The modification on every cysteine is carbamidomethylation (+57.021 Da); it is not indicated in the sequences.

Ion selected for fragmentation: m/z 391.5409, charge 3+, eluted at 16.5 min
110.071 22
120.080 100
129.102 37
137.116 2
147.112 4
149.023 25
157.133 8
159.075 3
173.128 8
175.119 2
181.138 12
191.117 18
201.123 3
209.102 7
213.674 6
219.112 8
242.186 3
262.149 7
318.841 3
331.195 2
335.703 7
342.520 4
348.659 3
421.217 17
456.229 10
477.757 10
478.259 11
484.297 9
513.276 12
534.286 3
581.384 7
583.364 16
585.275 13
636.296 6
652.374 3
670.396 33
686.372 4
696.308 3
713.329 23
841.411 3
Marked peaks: y1+ (175.119), y2+ (262.149), y4+ (456.229), y5+ (585.275), y6+ (713.329), y7++ (421.217), y8++ (477.757), y8+++ (318.841), y9++ (513.276), y9+++ (342.520), b2+ (219.112), y6-NH3+ (696.308), y6-NH3++ (348.659), a2+ (191.117), int LK (242.186), H immonium (110.071), F immonium (120.080), y8++ iso1 (478.259)
Peptide: FALKQEGHSR
Conf.: 99%
Also possible: nothing close
PTMs: none | Elemental formula: C51H81N17O15 | Theoretical neutral mass: 1171.6098 Da | Matched intensity: 56% | Bond coverage: 8 of 9 | Source protein: Myotubularin (MTM1, Q13496)

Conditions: Taxonomy: Homo sapiens. The digesting enzyme was trypsin. Frag. method: HCD.